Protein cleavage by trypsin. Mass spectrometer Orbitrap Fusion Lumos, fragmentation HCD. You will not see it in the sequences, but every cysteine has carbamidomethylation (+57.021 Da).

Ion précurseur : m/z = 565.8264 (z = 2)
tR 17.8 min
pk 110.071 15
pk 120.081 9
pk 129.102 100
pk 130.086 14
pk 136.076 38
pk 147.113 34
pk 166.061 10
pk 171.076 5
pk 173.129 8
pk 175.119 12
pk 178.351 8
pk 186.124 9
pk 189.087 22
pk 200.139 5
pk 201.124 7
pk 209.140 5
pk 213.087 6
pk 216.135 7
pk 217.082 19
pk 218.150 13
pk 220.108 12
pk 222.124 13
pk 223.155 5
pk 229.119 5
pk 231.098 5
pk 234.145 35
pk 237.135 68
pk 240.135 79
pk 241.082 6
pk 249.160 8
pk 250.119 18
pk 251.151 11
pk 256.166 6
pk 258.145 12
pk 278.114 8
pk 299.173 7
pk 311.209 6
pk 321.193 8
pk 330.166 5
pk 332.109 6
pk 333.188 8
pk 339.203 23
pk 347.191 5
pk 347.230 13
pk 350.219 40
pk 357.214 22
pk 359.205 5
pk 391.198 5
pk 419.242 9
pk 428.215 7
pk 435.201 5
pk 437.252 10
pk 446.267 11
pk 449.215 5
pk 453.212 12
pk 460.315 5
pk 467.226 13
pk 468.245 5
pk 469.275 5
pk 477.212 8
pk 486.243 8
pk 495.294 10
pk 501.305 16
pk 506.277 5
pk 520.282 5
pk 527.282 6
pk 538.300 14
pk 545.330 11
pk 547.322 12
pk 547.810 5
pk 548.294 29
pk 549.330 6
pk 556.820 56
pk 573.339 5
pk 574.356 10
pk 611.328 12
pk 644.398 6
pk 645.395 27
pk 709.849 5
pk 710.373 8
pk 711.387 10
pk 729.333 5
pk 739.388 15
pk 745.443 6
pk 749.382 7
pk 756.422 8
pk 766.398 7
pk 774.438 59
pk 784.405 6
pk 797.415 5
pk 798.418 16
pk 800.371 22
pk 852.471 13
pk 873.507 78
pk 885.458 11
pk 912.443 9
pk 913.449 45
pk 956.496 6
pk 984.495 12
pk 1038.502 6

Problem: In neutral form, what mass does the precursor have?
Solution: 1129.638 Da = 2 × (m/z − 1.00728).

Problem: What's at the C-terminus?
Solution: Lysine (K).

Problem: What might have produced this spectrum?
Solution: EKVEANLLSK [0.99]

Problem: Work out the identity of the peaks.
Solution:
y1-H2O 129.102
b2-H2O 240.135
y8 873.507
y7 774.438
p-H2O²⁺ 556.820
y2 234.145
y1 147.113
y6 645.395
b3-H2O 339.203
b3 357.214
y9²⁺ 501.305
y1-NH3 130.086
y3 347.230
b2 258.145
y5 574.356
y8²⁺ 437.252
y7-H2O 756.422
int(ANL) 299.173
int(EANL) 428.215
y2-H2O 216.135
y4 460.315
b4-H2O 468.245
Further peaks fit a co-eluting peptide: RQEEWALAK [z=2] - y2 218.150, b5 729.333, b6 800.371, b7 913.449, b8 984.495